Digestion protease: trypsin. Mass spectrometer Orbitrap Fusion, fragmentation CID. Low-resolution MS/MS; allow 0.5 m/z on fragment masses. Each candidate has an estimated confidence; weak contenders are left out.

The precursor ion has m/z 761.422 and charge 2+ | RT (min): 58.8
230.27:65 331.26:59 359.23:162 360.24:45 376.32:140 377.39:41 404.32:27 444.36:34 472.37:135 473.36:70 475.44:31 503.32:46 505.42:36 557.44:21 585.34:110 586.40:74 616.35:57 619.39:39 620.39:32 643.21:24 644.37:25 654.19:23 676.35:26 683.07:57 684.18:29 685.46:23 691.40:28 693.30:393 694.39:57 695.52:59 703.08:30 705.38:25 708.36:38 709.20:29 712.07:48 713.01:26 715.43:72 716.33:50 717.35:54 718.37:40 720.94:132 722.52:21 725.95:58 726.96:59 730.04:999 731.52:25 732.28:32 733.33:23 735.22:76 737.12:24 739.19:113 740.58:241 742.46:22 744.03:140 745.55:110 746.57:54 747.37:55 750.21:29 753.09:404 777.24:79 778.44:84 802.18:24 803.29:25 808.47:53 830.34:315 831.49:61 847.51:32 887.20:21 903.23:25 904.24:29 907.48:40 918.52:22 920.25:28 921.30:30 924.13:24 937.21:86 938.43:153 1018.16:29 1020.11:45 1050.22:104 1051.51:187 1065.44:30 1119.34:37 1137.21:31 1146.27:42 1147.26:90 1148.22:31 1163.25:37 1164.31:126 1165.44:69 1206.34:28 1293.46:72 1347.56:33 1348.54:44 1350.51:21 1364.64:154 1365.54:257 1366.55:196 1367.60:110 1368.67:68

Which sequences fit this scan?
[TMT6plex]-EILC[Carbamidomethyl]GTNEK[TMT6plex]
Confidence: secure, 99%

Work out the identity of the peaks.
{"b(1)+": 359.23, "y(1)+": 376.32, "b(2)+": 472.37, "b(3)+": 585.34, "b(4)+": 745.55, "y(6)+": 937.21, "a(1)+": 331.26, "b(4)+ isotope": 746.57, "b(1)+ isotope": 360.24, "y(1)+ isotope": 377.39, "y(3)+": 619.39, "y(2)+": 505.42, "a(2)+": 444.36, "a(3)+": 557.44}

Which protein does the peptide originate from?
Calcium-binding protein 39-like (CAB39L, Q9H9S4), residues 51 to 59.

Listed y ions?
y1, y2, y3 and y6.

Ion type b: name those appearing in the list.
b1, b2, b3 and b4.

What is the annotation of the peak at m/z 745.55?
m/z 745.55 is labelled b(4)+, which refers to the first 4 residues (EILC), charge 1+.